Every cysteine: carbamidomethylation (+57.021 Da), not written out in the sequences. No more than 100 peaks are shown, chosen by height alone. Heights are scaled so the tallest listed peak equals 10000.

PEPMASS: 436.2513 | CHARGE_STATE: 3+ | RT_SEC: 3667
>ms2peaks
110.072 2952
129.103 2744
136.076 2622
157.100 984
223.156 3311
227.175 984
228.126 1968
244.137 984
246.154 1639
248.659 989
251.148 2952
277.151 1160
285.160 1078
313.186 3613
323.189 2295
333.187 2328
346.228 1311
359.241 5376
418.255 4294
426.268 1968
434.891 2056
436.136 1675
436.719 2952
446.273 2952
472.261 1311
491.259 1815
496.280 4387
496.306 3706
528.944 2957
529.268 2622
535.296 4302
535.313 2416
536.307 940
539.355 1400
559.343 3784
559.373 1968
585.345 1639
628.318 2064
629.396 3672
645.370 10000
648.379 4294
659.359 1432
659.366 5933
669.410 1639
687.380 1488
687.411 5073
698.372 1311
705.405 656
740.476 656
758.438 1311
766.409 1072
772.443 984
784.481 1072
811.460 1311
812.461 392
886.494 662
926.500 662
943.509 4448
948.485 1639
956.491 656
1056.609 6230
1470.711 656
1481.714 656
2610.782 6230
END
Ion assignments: 246.154 -> y2, 359.241 -> y3, 496.306 -> y4, 659.359 -> y5, 772.443 -> y6, 886.494 -> y7, 943.509 -> y8, 472.261 -> y8(2+), 1056.609 -> y9, 585.345 -> y10(2+), 251.148 -> b2, 535.296 -> b5, 648.379 -> b6, 811.460 -> b7, 926.500 -> y8-NH3, 346.228 -> b3-H2O, 223.156 -> a2, 110.072 -> imm. H, 136.076 -> imm. Y, 812.461 -> b7 M+1
Ranking:
1. HLIGNLYHLAR (very high, 99%)
PTMs: none
Formula: C60H95N19O14
Precursor mass error: +1.1 ppm
Share of listed intensity explained: 33%
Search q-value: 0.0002
From protein: Regulator of microtubule dynamics protein 1 (D915_008527, A0A2H1C079)
Protein positions: 176-186
Species: Fasciola hepatica
Precursor neutral mass: 1305.732 Da
Order not fixed by the main ion series: A10-R11

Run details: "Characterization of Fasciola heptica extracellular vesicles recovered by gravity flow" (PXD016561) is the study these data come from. The biological material was derived from Fasciola hepatica. Enzyme: trypsin.